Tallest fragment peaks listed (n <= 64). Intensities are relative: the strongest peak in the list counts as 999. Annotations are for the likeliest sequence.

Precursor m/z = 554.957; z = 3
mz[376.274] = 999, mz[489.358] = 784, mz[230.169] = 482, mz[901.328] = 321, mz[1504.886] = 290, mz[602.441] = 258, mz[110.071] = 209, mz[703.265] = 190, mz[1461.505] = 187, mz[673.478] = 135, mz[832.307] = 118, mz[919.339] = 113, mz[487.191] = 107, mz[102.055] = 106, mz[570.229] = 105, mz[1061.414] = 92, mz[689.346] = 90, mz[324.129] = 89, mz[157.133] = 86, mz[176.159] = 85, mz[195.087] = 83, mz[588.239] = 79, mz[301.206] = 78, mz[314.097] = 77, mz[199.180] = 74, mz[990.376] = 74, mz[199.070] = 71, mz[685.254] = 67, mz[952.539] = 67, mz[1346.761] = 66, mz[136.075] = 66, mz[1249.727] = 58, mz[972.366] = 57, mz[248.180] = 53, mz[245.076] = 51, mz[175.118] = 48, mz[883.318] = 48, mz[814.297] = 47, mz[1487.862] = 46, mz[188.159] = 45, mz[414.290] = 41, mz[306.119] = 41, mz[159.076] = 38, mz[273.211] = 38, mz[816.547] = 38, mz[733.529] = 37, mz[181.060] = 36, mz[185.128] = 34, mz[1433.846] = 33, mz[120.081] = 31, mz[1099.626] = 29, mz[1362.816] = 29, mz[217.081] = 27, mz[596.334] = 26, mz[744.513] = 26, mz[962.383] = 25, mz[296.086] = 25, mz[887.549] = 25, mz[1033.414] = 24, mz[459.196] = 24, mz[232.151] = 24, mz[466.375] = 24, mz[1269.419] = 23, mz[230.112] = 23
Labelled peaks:
m/z 376.274: y_1 +K[TMT6plex]
m/z 489.358: y_2 +I
m/z 602.441: y_3 +L
m/z 673.478: y_4 +A
m/z 744.513: y_5 +A
m/z 195.087: b_2 +HG
m/z 324.129: b_3 +E
m/z 487.191: b_4 +Y
m/z 588.239: b_5 +T
m/z 703.265: b_6 +D
m/z 832.307: b_7 +E
m/z 919.339: b_8 +S
m/z 990.376: b_9 +A
m/z 1061.414: b_10 +A
m/z 306.119: b_3-H2O
m/z 570.229: b_5-H2O
m/z 685.254: b_6-H2O
m/z 814.297: b_7-H2O
m/z 901.328: b_8-H2O
m/z 972.366: b_9-H2O
m/z 459.196: a_4
m/z 962.383: a_9
m/z 1033.414: a_10
m/z 157.133: int AL-CO
m/z 159.076: int SA
m/z 185.128: int AL
m/z 199.070: int TD-H2O
m/z 217.081: int TD
m/z 230.112: int SAA
m/z 245.076: int DE
m/z 102.055: immonium E
m/z 110.071: immonium H
m/z 136.075: immonium Y
m/z 230.169: cleaved tag
Candidates:
1. HGEYTDESAALIK[TMT6plex] (99%)
Modifications: a TMT 6/10/11-plex tag on K13
Bonds covered: 11 of 12
Source protein: FERM domain-containing protein (NEMVEDRAFT_v1g247943, A7SXF9)
Residues: 138-150
Taxon: Nematostella vectensis
Residues whose order the peaks leave open: H1-G2

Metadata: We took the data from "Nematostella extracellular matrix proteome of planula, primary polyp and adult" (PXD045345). Species: Nematostella vectensis. enzyme=trypsin. Acquisition was done on Q Exactive.